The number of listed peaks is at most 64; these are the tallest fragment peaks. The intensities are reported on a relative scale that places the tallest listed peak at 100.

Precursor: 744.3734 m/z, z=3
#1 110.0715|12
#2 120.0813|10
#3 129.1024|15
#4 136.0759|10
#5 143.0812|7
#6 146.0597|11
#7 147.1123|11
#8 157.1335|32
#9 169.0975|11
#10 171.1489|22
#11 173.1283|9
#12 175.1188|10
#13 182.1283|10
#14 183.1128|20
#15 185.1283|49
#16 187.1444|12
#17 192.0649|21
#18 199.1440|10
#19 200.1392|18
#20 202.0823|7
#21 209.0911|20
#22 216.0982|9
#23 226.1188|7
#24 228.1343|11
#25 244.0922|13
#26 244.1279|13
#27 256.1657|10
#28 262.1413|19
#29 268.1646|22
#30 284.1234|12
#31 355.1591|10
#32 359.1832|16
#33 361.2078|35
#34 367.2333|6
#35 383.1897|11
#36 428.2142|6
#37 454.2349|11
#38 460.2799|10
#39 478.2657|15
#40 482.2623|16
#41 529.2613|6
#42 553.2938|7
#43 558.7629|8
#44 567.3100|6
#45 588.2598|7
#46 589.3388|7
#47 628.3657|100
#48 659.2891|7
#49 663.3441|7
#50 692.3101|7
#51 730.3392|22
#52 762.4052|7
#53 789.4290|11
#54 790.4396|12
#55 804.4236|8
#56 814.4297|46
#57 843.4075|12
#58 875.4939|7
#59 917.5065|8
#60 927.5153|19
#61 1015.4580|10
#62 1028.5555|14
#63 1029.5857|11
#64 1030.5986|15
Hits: {"IAAGDTSNLGDTSTLADPAVVDK": "high, 99%"}
Neutral mass: 2230.098 Da
Explained peaks:
mz,ion
129.1024,y1-H2O
143.0812,internal AA
147.1123,y1
157.1335,a2
169.0975,internal PA
171.1489,internal VV-CO
185.1283,b2
199.1440,internal VV
200.1392,internal NL-CO
202.0823,internal SN
228.1343,internal NL
244.0922,internal AGD
244.1279,y2-H2O
256.1657,b3
262.1413,y2
268.1646,internal PAV
284.1234,internal ADP
355.1591,internal ADPA
361.2078,y3
367.2333,internal PAVV
383.1897,internal DPAV
428.2142,b5
460.2799,y4
482.2623,internal PAVVD
529.2613,b6
628.3657,y6
730.3392,b8
814.4297,y8
927.5153,y9
1015.4580,b11
1028.5555,y10

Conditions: Cleaved with trypsin. Spectra were recorded on Q Exactive using HCD fragmentation.